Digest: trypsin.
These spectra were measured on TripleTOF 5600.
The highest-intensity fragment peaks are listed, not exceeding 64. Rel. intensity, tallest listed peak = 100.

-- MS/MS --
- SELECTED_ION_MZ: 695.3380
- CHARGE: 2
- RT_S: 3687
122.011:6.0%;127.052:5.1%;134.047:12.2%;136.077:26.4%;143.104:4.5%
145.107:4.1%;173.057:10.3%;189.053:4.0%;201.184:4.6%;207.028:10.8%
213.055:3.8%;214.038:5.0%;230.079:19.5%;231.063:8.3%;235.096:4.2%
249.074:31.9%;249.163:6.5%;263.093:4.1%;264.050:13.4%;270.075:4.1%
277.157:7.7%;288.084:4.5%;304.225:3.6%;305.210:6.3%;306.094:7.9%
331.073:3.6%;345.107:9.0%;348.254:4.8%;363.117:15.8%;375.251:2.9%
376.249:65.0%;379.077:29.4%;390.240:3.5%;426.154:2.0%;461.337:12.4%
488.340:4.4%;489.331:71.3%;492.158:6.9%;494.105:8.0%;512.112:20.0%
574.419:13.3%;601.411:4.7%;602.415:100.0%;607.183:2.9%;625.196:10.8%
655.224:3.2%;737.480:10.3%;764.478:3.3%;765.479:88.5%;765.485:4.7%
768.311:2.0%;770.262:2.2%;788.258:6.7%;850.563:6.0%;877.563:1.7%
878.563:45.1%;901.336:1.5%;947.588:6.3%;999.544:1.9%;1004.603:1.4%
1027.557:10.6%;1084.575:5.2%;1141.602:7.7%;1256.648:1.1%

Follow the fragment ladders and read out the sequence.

Given a precursor m/z of 695.3380 and a charge of 2+, the neutral mass equals 1388.661 Da.

y ladder (C-terminus first), start = water + proton (19.018):
y1 134.047: +115.029 = D
y2 249.074: +115.027 = D
y3 306.094: +57.020 = G
y4 363.117: +57.023 = G
y5 512.112: +148.995 = C(+45.99)
y6 625.196: +113.084 = L/I
y7 788.258: +163.062 = Y
y8 901.336: +113.078 = L/I
From the last y ion to the whole peptide (MH+): 488.33 = tentatively A + L/I, after taking off the terminal +304.21, order unknown

b ladder as read from the N-terminus, with a proton (1.007) as the base:
b1 376.249: +375.242 = A with the terminal +304.21
b2 489.331: +113.082 = L/I
b3 602.415: +113.084 = L/I
b4 765.479: +163.064 = Y
b5 878.563: +113.084 = L/I
b6 1027.557: +148.994 = C(+45.99)
b7 1084.575: +57.018 = G
b8 1141.602: +57.027 = G
b9 1256.648: +115.046 = D
End of the b ladder to MH+ - H2O: 115.01 = D

The assignment is [iTRAQ8plex]-ALLYLC[Methylthio]GGDD, and calculation gives its mass as 1388.662 Da. Note that the steps do not separate L from I.

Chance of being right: 0.99
Matched peaks:
ion	m/z
y_1 +D	134.05
y_2 +D	249.07
y_3 +G	306.09
y_4 +G	363.12
y_5 +C[Methylthio]	512.11
y_6 +L	625.20
y_7 +Y	788.26
y_8 +L	901.34
b_1 +[iTRAQ8plex]-A	376.25
b_2 +L	489.33
b_3 +L	602.42
b_4 +Y	765.48
b_5 +L	878.56
b_6 +C[Methylthio]	1027.56
b_7 +G	1084.58
b_8 +G	1141.60
b_9 +D	1256.65
y_2-H2O	231.06
y_3-H2O	288.08
y_4-H2O	345.11
y_5-H2O	494.11
y_6-H2O	607.18
y_7-H2O	770.26
a_1	348.25
a_2	461.34
a_3	574.42
a_4	737.48
a_5	850.56
int(GD)	173.06
int(GGD)	230.08
int(LLY)	390.24
int(YLC[Methylthio])	426.15
imm. Y	136.08
intact tag	305.21